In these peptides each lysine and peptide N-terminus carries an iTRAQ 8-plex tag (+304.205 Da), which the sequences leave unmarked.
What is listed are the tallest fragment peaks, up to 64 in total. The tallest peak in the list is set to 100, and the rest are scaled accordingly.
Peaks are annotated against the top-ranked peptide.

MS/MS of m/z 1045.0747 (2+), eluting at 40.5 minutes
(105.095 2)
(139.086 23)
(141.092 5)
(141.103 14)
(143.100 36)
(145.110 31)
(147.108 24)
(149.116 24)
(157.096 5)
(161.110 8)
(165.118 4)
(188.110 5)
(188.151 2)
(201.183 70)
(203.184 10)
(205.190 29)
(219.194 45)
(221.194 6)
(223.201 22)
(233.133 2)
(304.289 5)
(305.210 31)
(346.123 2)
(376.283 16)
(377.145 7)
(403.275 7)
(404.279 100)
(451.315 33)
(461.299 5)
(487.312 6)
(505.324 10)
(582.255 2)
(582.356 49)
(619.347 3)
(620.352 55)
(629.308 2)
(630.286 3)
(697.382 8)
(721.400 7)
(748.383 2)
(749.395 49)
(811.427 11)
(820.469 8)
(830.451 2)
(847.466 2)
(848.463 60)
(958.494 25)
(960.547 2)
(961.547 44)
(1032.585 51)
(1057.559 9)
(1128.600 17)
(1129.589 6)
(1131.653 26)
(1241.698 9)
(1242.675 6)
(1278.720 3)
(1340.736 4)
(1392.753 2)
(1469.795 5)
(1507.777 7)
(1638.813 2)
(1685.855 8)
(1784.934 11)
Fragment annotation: 305.210: cleaved tag | 346.123: int. TDE | 376.283: a1 | 377.145: int. FND | 404.279: b1 | 451.315: y1 | 487.312: b2-H2O | 505.324: b2 | 582.356: y2 | 620.352: b3 | 697.382: y3 | 721.400: a4 | 749.395: b4 | 811.427: y4 | 820.469: a5 | 830.451: b5-H2O | 848.463: b5 | 958.494: y5 | 961.547: b6 | 1032.585: b7 | 1057.559: y6 | 1128.600: y7 | 1131.653: b8 | 1278.720: b9 | 1340.736: y9 | 1392.753: b10 | 1469.795: y10 | 1507.777: b11 | 1638.813: b12 | 1685.855: y12
Best candidate: VTDEVIAVFNDMK
Est. probability: 0.99
Chemical formula: C79[13C]14H153N21[15N]2O28S | Precursor mass error: -1.8 ppm | Share of listed intensity explained: 60% | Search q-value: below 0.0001 | Observed mass: 2088.135 Da

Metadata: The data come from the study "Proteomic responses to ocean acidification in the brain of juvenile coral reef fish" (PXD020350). The sample originates from Acanthochromis polyacanthus. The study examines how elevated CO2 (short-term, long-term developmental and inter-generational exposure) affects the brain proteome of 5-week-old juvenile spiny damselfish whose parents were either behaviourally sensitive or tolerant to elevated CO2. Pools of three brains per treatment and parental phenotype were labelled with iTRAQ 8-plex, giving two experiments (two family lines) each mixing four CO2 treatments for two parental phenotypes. Recorded for this sample: material: whole brain; time: juvenile, 5 weeks old; extract: protein, tryptic peptides, SCX fractionated; mixed channels: control and elevated CO2 (short-term, long-term, inter-generational) for sensitive and tolerant parental phenotypes. Peptides were produced with trypsin as the protease. Which instrument? Q Exactive HF.